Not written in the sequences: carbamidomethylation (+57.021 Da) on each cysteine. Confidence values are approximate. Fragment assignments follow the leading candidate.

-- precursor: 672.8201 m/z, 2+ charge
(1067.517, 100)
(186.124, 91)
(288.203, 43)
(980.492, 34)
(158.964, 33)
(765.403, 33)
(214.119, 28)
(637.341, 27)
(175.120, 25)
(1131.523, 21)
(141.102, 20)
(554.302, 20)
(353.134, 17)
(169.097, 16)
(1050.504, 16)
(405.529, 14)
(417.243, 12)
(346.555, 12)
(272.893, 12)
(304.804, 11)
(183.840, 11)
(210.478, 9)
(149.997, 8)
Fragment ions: 175.120 (y1 +R), 288.203 (y2 +I), 417.243 (y3 +E), 554.302 (y4 +H), 1131.523 (y9), 214.119 (b2 +NV), 637.341 (y5-CH4SO), 765.403 (y6-CH4SO), 980.492 (y8-CH4SO), 1067.517 (y9-CH4SO), 186.124 (a2)
Match: NVSSQQM(ox)HEIR
Estimated probability: 99%
Mods: oxidation on M7; Protein's organism: Madurella mycetomatis; Neutral mass: 1343.626 Da; Cleavage: one end was not made by the enzyme

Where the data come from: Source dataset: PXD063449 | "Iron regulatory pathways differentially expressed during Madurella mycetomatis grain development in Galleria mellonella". The sample originates from Madurella mycetomatis. Conditions of this sample: strain: MM55; material: mycelia; treatment: iron limitation; time: 7 days; medium: iron-deplete yeast nitrogen base with glucose and glutamine, pH 6.5; extract: SDS lysate, FASP tryptic digest. The enzyme used for digestion was trypsin. Which instrument and fragmentation? Q Exactive and HCD.